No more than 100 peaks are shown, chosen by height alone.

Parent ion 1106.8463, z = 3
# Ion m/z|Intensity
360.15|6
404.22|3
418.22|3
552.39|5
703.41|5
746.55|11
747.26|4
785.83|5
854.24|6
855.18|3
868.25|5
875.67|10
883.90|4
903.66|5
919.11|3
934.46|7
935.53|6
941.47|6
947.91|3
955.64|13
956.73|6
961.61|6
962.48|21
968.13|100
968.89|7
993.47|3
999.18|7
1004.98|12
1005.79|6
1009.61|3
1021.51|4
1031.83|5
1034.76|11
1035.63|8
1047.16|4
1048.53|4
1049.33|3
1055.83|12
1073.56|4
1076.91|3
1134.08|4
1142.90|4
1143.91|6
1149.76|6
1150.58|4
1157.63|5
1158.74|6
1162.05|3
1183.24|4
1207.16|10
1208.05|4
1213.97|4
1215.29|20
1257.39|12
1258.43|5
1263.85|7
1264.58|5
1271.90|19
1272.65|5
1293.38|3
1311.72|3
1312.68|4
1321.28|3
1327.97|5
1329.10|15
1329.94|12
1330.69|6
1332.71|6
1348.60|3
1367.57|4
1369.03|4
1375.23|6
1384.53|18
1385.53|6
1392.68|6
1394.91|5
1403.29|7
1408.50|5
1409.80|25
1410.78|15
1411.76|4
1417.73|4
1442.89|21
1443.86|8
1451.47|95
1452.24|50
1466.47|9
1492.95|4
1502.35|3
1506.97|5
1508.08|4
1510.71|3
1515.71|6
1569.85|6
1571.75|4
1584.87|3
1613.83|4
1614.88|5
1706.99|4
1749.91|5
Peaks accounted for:
mz,ion
552.39,y5
1034.76,y9
1312.68,y11
1409.80,y12
1569.85,y13
903.66,y15^2
1157.63,y19^2
1215.29,y20^2
1271.90,y21^2
1329.10,y22^2
1451.47,y24^2
1515.71,y25^2
418.22,b3
1257.39,b10
1749.91,b14
875.67,b14^2
955.64,b15^2
1207.16,b19^2
1384.53,b22^2
1392.68,y12-NH3
1004.98,y25-H2O^3
1367.57,b11-H2O
1035.63,y9 isotope
1258.43,b10 isotope
1410.78,y12 isotope
Possible sequences:
1) (fo)-FLEPFDIDDHQQVHC(cam)PYDQLQIYANGK | 80%

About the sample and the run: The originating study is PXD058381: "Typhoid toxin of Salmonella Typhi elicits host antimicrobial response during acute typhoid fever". The biological source of the sample is Homo sapiens. Plasma proteomics of human participants challenged with wild-type toxigenic or toxin-negative Salmonella Typhi, compared with uninfected baseline samples. The study asks which host proteins are released in response to typhoid toxin during bacteraemia. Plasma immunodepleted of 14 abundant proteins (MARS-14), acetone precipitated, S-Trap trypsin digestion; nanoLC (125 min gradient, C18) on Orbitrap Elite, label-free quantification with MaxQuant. Conditions of this sample: material: blood plasma, immunodepleted of 14 abundant proteins. Proteins were subjected to digestion with trypsin. Instrument: LTQ Orbitrap Elite; fragmentation: CID. Low-resolution MS/MS; allow 0.5 m/z on fragment masses.